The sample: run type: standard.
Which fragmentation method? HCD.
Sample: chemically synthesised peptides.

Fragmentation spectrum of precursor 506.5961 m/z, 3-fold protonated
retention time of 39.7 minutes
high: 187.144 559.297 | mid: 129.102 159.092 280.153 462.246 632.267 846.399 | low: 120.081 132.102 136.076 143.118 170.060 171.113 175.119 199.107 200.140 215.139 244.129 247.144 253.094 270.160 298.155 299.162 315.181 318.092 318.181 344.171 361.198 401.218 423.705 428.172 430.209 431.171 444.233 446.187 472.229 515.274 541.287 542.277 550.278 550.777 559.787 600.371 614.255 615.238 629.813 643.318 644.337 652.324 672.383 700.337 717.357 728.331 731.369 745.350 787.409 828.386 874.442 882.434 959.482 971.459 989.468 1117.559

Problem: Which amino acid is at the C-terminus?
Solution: R, arginine.

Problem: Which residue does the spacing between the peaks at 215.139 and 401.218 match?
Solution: The separation is 186.079, consistent with tryptophan (W) at residue mass 186.079.

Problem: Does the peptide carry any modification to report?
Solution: The answer is no.

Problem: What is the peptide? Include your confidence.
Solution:
#1 TLWKDSDLPTWR (prob. 0.99)

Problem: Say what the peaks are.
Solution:
175.119: y1 +R
361.198: y2 +W
462.246: y3 +T
559.297: y4 +P
280.153: y4(2+)
672.383: y5 +L
787.409: y6 +D
874.442: y7 +S
989.468: y8 +D
1117.559: y9 +K
652.324: y10(2+) +W
215.139: b2 +TL
401.218: b3 +W
644.337: b5 +KD
731.369: b6 +S
846.399: b7 +D
423.705: b7(2+)
959.482: b8 +L
344.171: y2-NH3
444.233: y3-H2O
541.287: y4-H2O
542.277: y4-NH3
971.459: y8-H2O
550.278: y9-H2O(2+)
550.777: y9-NH3(2+)
643.318: y10-H2O(2+)
828.386: b7-H2O
187.144: a2
171.113: int. PT-CO
199.107: int. PT
244.129: int. KD
315.181: int. WK
318.092: int. DSD
430.209: int. WKD
446.187: int. KDSD
159.092: imm. W

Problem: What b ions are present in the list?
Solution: b2, b3, b5, b6, b7 and b8.

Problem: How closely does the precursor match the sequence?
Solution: The m/z calculates to 506.5964, so the error is -0.6 ppm.

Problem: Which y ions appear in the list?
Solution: y1, y2, y3, y4, y5, y6, y7, y8, y9 and y10.